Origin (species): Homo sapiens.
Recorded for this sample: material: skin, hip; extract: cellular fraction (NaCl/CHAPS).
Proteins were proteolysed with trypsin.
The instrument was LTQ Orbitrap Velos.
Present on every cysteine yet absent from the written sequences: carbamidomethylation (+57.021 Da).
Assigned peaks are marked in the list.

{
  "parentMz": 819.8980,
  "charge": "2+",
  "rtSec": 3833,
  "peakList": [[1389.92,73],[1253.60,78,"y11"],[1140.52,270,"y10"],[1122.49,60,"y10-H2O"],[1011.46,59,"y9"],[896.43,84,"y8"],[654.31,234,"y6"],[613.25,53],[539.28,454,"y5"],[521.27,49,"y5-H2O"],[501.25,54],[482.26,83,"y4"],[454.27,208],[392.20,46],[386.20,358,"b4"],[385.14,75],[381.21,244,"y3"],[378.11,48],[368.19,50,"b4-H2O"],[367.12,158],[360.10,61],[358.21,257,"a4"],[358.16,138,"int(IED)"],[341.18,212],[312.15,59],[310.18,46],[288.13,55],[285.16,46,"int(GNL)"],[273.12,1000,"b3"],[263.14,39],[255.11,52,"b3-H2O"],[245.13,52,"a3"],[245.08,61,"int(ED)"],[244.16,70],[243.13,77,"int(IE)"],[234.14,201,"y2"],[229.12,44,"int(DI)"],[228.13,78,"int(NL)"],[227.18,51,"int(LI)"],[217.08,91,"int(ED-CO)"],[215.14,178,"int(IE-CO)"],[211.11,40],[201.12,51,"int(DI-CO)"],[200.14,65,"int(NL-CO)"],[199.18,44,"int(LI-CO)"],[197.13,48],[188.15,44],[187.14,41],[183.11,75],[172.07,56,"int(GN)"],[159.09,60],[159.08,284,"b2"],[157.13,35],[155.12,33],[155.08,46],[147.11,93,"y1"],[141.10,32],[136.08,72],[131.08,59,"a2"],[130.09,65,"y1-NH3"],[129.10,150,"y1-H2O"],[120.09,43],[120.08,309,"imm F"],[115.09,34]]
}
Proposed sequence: TGNLIEDIEDGTFSK
Confidence: 0.99
Formula: C70H111N17O28
Bonds covered: 12 of 14
Protein: Mimecan (OGN, P20774)
Position in protein: 151-165
Protein's organism: Homo sapiens
Peptide ends: one end was not made by the enzyme
Order not shown by the fragments: T1-G2, I8-E9